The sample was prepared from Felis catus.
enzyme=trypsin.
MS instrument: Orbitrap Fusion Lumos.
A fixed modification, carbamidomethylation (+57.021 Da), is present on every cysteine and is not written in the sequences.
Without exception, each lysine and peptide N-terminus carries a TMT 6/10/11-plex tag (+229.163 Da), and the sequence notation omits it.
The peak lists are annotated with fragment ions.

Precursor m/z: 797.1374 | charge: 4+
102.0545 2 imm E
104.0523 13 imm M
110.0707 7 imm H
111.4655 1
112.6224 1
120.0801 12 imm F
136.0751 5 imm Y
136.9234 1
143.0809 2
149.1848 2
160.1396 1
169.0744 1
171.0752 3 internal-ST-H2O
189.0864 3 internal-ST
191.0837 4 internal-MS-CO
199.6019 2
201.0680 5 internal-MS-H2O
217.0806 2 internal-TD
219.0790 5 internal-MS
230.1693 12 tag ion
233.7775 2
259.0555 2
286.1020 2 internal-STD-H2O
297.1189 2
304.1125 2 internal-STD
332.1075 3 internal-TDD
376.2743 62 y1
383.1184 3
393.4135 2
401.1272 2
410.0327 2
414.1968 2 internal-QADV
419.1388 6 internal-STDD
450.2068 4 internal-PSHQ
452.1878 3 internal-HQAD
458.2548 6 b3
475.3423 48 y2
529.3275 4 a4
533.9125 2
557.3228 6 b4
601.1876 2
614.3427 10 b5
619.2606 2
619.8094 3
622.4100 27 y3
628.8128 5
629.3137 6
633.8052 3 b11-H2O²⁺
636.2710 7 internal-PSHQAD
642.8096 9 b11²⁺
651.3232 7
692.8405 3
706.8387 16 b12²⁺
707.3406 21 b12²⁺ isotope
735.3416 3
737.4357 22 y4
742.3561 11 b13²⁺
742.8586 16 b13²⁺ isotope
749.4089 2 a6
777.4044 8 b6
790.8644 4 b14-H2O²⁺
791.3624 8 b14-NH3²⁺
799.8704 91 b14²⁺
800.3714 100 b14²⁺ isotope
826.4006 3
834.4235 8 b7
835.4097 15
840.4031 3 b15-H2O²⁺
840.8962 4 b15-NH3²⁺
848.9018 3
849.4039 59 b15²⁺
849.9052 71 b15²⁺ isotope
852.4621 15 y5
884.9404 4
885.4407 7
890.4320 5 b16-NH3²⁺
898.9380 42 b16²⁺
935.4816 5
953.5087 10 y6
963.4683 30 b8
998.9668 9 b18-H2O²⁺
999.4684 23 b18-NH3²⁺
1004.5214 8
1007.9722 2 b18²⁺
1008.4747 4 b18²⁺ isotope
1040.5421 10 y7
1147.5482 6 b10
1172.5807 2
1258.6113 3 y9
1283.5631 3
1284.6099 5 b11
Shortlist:
1. GGNVGYGEPSHQADVVMSMSTDDFVK - 0.99
Modified residues: only the fixed ones
Chemical formula: C131[13C]8H215N33[15N]2O46S2
Intensity explained: 89%
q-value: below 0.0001
Neutral mass: 3184.520 Da